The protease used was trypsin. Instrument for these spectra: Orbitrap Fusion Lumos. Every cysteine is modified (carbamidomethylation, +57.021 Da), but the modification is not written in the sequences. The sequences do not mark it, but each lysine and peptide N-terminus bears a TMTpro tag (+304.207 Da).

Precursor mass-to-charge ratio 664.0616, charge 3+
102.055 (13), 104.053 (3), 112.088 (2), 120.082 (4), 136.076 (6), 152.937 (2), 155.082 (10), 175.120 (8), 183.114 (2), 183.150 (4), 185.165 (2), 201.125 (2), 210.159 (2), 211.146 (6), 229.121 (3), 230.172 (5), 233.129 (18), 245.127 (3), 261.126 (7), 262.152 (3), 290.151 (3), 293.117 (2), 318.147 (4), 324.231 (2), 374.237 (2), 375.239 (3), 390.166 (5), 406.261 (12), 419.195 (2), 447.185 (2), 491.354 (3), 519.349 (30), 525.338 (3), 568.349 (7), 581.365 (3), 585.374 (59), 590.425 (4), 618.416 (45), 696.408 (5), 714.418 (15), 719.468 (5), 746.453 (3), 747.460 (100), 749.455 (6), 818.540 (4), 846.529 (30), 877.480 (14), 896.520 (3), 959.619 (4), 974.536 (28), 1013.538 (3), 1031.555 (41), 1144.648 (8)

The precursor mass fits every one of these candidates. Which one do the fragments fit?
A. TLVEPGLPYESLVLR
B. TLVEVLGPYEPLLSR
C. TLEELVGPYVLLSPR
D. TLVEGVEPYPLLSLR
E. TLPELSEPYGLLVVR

Choice B (TLVEVLGPYEPLLSR).

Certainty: 0.99
Annotation:
747.460 b4
585.374 y5
618.416 b3
1031.555 y9
846.529 b5
519.349 b2
974.536 y8
233.129 internal-PY-CO
714.418 y6
877.480 y7
102.055 imm. E
406.261 b1
155.082 internal-GP
1144.648 y10
175.120 y1
261.126 internal-PY
568.349 y5-NH3
136.076 imm. Y
211.146 internal-PL
719.468 a4
696.408 y6-H2O
390.166 internal-PYE
318.147 internal-GPY
818.540 a5
590.425 a3
959.619 b6
183.150 internal-PL-CO
262.152 y2
229.121 internal-VE
491.354 a2
375.239 y3
245.127 y2-NH3
1013.538 y9-H2O
112.088 imm. R-NH3
324.231 internal-PLL
183.114 internal-LS-H2O
201.125 internal-LS
293.117 internal-YE